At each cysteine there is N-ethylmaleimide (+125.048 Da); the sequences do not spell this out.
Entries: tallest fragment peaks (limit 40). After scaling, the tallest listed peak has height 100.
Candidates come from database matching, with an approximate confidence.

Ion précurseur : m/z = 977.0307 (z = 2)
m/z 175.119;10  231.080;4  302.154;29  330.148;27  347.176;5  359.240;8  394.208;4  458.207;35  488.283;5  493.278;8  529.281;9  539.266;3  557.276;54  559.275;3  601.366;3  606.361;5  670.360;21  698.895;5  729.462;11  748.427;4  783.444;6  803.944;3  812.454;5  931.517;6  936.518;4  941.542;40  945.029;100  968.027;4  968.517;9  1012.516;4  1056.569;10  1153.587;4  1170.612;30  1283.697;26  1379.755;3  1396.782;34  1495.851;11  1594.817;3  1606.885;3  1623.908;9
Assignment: [Delta:H(2)C(2)]-M[Oxidation]GVQVLINDPDKLEAIR [probable]
Calculated mass: 1952.0401 Da
Intensity explained: 97%
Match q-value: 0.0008
Order not shown by the fragments: M1-G2, P10-D11, A15-I16
Ion assignments: 945.029: parent-64^2; 557.276: b5; 941.542: y8; 458.207: b4; 1396.782: y12; 1170.612: y10; 302.154: a3; 330.148: b3; 1283.697: y11; 670.360: b6; 1495.851: y13; 729.462: y6; 1056.569: y9; 175.119: y1; 968.517: parent-17^2; 1623.908: y14; 529.281: a5; 493.278: b5-64; 359.240: y3; 783.444: b7; 698.895: y12^2; 606.361: b6-64; 812.454: y14^2; 488.283: y4; 394.208: b4-64; 968.027: parent-18^2; 748.427: y13^2; 1153.587: y10-17; 1012.516: b9; 231.080: b2; 601.366: y5; 803.944: y14-17^2; 1606.885: y14-17; 1379.755: y12-17; 1594.817: b14; 539.266: b5-18

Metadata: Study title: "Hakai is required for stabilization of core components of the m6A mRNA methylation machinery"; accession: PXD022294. The origin of the sample is Drosophila melanogaster. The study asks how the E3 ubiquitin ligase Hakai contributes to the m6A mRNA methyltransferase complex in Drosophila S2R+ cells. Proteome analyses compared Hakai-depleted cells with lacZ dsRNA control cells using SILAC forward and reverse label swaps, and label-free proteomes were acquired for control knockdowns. Sample details: strain: S2R+; material: cells; silac mix: Hakai knockdown (heavy) vs lacZ control knockdown (light), forward. Protease: trypsin. Instrument used: Q Exactive Plus. Fragmentation used: HCD.